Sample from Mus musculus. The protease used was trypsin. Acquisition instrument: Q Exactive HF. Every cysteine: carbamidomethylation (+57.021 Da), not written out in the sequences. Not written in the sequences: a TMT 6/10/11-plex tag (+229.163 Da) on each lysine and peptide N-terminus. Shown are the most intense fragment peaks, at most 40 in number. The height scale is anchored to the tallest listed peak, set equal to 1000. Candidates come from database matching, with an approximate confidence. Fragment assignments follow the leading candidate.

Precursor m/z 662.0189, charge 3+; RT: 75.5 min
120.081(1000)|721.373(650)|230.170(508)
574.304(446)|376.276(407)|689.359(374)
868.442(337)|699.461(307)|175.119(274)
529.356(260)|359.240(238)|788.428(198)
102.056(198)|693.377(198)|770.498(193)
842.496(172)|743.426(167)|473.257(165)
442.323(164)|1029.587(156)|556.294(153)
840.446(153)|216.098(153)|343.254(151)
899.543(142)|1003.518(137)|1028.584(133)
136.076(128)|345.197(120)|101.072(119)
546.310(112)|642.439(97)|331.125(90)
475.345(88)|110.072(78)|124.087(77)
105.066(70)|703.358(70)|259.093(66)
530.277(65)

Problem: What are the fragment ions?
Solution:
175.119,y1
359.240,y3
689.359,y6
788.428,y7
1003.518,y9
345.197,b1
473.257,b2
574.304,b3
721.373,b4
868.442,b5
556.294,b3-H2O
703.358,b4-H2O
546.310,a3
693.377,a4
840.446,a5
216.098,internal-SQ
331.125,internal-SQD
101.072,Q immonium
120.081,F immonium
230.170,intact tag

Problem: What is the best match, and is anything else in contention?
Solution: DQTFFLSQVSQDALR (confidence 0.99)